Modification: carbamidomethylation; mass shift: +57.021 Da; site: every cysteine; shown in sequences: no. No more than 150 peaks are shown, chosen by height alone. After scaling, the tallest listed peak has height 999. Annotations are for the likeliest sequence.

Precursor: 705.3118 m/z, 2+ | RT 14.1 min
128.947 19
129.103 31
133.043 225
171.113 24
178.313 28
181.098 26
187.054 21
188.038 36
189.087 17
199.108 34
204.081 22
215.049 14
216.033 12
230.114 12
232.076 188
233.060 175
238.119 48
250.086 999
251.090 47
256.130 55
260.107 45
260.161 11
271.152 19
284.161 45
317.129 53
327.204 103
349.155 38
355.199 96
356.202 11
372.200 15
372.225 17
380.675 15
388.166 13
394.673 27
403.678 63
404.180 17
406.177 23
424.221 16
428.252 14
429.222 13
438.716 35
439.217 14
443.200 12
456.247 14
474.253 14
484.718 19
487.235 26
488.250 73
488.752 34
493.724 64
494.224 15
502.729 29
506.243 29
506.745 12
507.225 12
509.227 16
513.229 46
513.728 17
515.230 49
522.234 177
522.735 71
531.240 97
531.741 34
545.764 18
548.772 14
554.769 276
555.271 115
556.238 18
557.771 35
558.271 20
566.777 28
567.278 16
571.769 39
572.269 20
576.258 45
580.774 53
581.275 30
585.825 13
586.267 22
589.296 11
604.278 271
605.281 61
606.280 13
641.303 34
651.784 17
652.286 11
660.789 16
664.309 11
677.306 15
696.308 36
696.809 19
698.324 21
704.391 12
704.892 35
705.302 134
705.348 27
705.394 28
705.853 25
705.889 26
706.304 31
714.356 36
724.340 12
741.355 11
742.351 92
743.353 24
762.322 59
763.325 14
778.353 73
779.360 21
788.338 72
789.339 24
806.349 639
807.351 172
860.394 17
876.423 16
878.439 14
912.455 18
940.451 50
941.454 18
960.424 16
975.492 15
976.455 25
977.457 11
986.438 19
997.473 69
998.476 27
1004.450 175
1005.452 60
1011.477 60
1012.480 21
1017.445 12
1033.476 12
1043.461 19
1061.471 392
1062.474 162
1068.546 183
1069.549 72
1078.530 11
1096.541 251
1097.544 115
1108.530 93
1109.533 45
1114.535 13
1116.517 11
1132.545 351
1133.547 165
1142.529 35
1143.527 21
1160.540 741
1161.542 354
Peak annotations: 250.086 [y2]; 349.155 [y3]; 406.177 [y4]; 507.225 [y5]; 604.278 [y6]; 271.152 [b2]; 372.200 [b3]; 429.222 [b4]; 576.258 [b5]; 806.349 [b7]; 403.678 [b7(2+)]; 1004.450 [b9]; 502.729 [b9(2+)]; 1061.471 [b10]; 531.240 [b10(2+)]; 1160.540 [b11]; 580.774 [b11(2+)]; 660.789 [b12(2+)]; 232.076 [y2-H2O]; 388.166 [y4-H2O]; 586.267 [y6-H2O]; 641.303 [b6-CH4SO]; 742.351 [b7-CH4SO]; 788.338 [b7-H2O]; 394.673 [b7-H2O(2+)]; 443.200 [b8-H2O(2+)]; 940.451 [b9-CH4SO]; 986.438 [b9-H2O]; 493.724 [b9-H2O(2+)]; 997.473 [b10-CH4SO]; 1043.461 [b10-H2O]; 522.234 [b10-H2O(2+)]; 1096.541 [b11-CH4SO]; 1142.529 [b11-H2O]; 571.769 [b11-H2O(2+)]; 651.784 [b12-H2O(2+)]; 778.353 [a7]; 976.455 [a9]; 1033.476 [a10]; 1132.545 [a11]; 696.308 [parent-H2O(2+)]; 171.113 [internal TP-CO]; 181.098 [internal TP-H2O]; 199.108 [internal TP]; 238.119 [internal PTG-H2O]; 256.130 [internal PTG]; 260.107 [internal VC]; 317.129 [internal GVC]; 355.199 [internal PTGV]; 515.230 [internal PTGVC]; 133.043 [imm C(cam)]; 251.090 [y2+i]; 356.202 [internal PTGV+i]; 404.180 [b7(2+)+i]; 494.224 [b9-H2O(2+)+i]; 522.735 [b10-H2O(2+)+i]; 531.741 [b10(2+)+i]; 572.269 [b11-H2O(2+)+i]; 581.275 [b11(2+)+i]; 605.281 [y6+i]; 606.280 [y6+2i]; 652.286 [b12-H2O(2+)+i]; 696.809 [parent-H2O(2+)+i]; 743.353 [b7-CH4SO+i]; 779.360 [a7+i]; 789.339 [b7-H2O+i]; 807.351 [b7+i]; 941.454 [b9-CH4SO+i]; 977.457 [a9+i]; 998.476 [b10-CH4SO+i]; 1005.452 [b9+i]; 1062.474 [b10+i]; 1097.544 [b11-CH4SO+i]; 1133.547 [a11+i]; 1143.527 [b11-H2O+i]; 1161.542 [b11+i]
Matches:
- RNTGM(+15.99)ETPTGVCA | near certain, 98%
PTMs: oxidation on M5 | Molecular formula: C54H92N18O22S2 | Calculated mass: 1408.6075 Da | Backbone bonds with an ion: 10 of 12 | Organism: Homo sapiens | Observed mass: 1408.609 Da | Termini: one end was not made by the enzyme | Residues whose order the peaks leave open: R1-N2, E6-T7

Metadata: In terms of species, the sample is from Homo sapiens. Experimental condition: method: Orbitrap Fusion Lumos, chymotrypsin digest, EThcD. Proteins were proteolysed with chymotrypsin. The data were collected using HCD fragmentation.